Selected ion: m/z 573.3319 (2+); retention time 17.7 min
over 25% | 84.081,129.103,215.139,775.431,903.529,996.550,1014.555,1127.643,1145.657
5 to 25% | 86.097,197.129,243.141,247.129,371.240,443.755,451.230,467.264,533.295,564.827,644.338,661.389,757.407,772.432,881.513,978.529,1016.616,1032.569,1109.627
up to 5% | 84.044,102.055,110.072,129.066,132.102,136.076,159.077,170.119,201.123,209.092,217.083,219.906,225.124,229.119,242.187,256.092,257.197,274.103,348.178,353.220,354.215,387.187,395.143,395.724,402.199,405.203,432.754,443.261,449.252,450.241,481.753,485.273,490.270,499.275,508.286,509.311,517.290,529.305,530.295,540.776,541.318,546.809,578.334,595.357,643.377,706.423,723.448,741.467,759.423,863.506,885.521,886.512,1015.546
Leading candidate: EIKNKKGTDL [99%]
Mods: none | Order not shown by the fragments: none
Assignments: 132.102 y1, 247.129 y2, 348.178 y3, 405.203 y4, 533.295 y5, 661.389 y6, 775.431 y7, 903.529 y8, 1016.616 y9, 485.273 b4, 741.467 b6, 1014.555 b9, 229.119 y2-H2O, 387.187 y4-H2O, 643.377 y6-H2O, 885.521 y8-H2O, 443.261 y8-H2O++, 443.755 y8-NH3++, 225.124 b2-H2O, 353.220 b3-H2O, 467.264 b4-H2O, 595.357 b5-H2O, 723.448 b6-H2O, 996.550 b9-H2O, 499.275 b9-NH3++, 102.055 a1, 215.139 a2, 1145.657 prec, 159.077 internal GT, 217.083 internal TD, 242.187 internal IK, 256.092 internal GTD-H2O, 257.197 internal KK, 274.103 internal GTD, 371.240 internal KNK, 402.199 internal KGTD, 84.044 imm(E-H2O), 84.081 imm(K-NH3), 86.097 imm(L/I)

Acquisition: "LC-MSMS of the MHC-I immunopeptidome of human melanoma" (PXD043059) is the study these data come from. The sample was sourced from Homo sapiens. Experimental condition: extract: MHC class I immunoprecipitated peptides. No enzymatic digestion preceded the measurement of these peptides. Source instrument: orbitrap.